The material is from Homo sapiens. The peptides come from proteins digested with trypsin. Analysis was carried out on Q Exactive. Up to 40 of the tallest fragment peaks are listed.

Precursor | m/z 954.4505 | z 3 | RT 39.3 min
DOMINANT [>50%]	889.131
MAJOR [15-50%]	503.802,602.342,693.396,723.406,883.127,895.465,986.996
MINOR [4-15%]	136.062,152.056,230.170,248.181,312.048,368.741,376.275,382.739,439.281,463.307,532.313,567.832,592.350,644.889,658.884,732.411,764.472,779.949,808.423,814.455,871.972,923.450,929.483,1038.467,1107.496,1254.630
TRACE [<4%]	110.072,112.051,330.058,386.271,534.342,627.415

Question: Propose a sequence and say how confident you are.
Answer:
#1 (+229.16)-RQLHLEGAS(+79.97)LELS(+79.97)DDDTESK(+229.16) [near certain]

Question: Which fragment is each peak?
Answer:
- 110.072: imm(H)
- 230.170: whole tag
- 376.275: y1
- 382.739: b4++
- 386.271: b1
- 439.281: b5++
- 463.307: y2
- 503.802: b6++
- 532.313: b7++
- 567.832: b8++
- 592.350: y3
- 602.342: b9-H3PO4++
- 627.415: b3
- 658.884: b10-H3PO4++
- 693.396: y4
- 723.406: b11-H3PO4++
- 764.472: b4
- 779.949: b12-H3PO4++
- 808.423: y5
- 923.450: y6
- 1038.467: y7
- 1107.496: y8-H3PO4

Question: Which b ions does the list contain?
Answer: b1, b3, b4, b5, b6, b7 and b8.